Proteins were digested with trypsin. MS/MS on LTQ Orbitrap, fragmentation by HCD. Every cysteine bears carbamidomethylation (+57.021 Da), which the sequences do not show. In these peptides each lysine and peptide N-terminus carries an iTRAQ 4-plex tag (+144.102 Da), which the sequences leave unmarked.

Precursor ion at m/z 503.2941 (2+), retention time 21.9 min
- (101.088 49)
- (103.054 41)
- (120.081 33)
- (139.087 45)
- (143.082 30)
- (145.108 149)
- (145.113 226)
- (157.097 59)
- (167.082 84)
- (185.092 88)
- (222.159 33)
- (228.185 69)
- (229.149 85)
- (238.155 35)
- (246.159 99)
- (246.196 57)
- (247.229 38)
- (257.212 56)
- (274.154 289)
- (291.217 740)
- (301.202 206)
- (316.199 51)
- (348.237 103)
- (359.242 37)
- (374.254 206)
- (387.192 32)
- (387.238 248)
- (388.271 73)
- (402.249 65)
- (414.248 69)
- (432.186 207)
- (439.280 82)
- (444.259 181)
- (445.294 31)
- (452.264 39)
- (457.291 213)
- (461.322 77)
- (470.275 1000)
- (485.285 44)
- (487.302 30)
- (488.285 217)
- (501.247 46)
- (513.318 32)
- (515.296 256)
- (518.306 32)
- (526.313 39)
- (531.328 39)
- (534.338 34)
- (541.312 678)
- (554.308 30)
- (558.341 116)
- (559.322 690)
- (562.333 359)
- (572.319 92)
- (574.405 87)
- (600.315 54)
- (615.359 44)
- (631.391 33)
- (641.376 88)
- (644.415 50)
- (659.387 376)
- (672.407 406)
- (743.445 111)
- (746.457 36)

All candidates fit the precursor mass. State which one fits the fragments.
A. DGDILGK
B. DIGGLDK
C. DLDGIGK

Best fit: A

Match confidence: almost certain
Fragment annotation:
- y1, 291.217
- y2, 348.237
- b3, 432.186
- y3, 461.322
- y4, 574.405
- y5-17, 672.407
- y6, 746.457